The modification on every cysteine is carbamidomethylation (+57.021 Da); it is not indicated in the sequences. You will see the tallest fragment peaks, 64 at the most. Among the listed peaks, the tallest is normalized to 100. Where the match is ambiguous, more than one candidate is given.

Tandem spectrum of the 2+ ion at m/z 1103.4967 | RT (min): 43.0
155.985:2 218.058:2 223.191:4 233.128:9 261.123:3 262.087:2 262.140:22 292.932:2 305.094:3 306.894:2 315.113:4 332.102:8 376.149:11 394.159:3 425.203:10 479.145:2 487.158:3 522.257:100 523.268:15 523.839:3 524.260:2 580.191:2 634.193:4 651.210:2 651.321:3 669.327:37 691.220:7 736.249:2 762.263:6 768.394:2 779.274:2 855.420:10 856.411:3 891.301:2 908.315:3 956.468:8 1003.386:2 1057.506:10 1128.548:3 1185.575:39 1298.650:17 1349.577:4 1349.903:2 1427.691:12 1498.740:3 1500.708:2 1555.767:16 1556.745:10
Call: ATCGNM[+15.9949]GAEIGATTSVFPYDK (prob. 99%)
PTMs: oxidation on M6; Theoretical neutral mass: 2204.9718 Da; Precursor error: +3.2 ppm; Backbone bonds with an ion: 14 of 20; Protein match: Aconitate hydratase, mitochondrial (SMACR_03518, A0A8S9A201); Location: 285-305; Organism: Sordaria macrospora; Measured neutral mass: 2204.979 Da; Stretches of unproven order: A1-M6, D20-K21
Labelled peaks:
155.985 2 ?
218.058 2 int CG
223.191 4 ?
233.128 9 int PY-CO
261.123 3 int PY
262.087 2 int TC
262.140 22 y2
292.932 2 ?
305.094 3 ?
306.894 2 ?
315.113 4 b3-H2O
332.102 8 int CGN
376.149 11 int PYD
394.159 3 ?
425.203 10 y3
479.145 2 ?
487.158 3 b5-NH3
522.257 100 y4
523.268 15 ?
523.839 3 ?
524.260 2 ?
580.191 2 ?
634.193 4 b6-NH3
651.210 2 b6
651.321 3 y5-H2O
669.327 37 y5
691.220 7 b7-NH3
736.249 2 ?
762.263 6 b8-NH3
768.394 2 y6
779.274 2 b8
855.420 10 y7
856.411 3 ?
891.301 2 b9-NH3
908.315 3 b9
956.468 8 y8
1003.386 2 b10-H2O
1057.506 10 y9
1128.548 3 y10
1185.575 39 y11
1298.650 17 y12
1349.577 4 ?
1349.903 2 ?
1427.691 12 y13
1498.740 3 y14
1500.708 2 ?
1555.767 16 y15
1556.745 10 ?

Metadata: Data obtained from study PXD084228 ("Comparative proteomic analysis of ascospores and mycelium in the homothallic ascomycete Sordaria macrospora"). The sample derives from Sordaria macrospora. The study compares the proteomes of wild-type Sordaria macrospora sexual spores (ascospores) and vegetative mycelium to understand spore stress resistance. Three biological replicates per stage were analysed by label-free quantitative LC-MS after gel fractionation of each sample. Experimental condition: genotype: wild type; medium: SWG medium. Protease used: trypsin. Setup: Q Exactive HF, HCD.